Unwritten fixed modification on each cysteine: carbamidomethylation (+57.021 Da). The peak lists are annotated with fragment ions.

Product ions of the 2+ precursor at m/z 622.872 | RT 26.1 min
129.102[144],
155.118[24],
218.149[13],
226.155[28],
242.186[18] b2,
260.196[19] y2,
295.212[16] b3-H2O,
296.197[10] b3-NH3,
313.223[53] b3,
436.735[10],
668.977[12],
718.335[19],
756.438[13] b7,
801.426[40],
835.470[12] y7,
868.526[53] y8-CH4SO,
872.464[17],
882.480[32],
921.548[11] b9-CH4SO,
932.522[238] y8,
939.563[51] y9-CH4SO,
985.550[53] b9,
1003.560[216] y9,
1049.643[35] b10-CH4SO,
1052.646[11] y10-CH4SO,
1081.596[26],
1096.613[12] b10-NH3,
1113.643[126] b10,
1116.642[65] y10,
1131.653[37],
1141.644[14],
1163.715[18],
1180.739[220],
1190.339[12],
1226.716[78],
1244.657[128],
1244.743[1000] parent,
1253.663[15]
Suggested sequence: KLAPAM[+15.9949]KTQKL
Probability: 99%
Other contenders: -
PTMs: oxidation on M6; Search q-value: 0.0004; Species: Homo sapiens; Observed mass: 1243.729 Da; Order not shown by the fragments: A5-K7, T8-Q9

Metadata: Material from Homo sapiens was analysed. Sample conditions: strain: Jurkat; material: cells; health: T-cell acute lymphoblastic leukemia; treatment: lysis with Triton X-100; dose: 0.113% (w/v); detergent concentration: high relative to critical micelle concentration; extract: HLA class I immunoprecipitation (W6/32); fraction: pooled odd fractions. Note that the peptides were measured with no protease digestion. Instrument for these spectra: Orbitrap Fusion Lumos.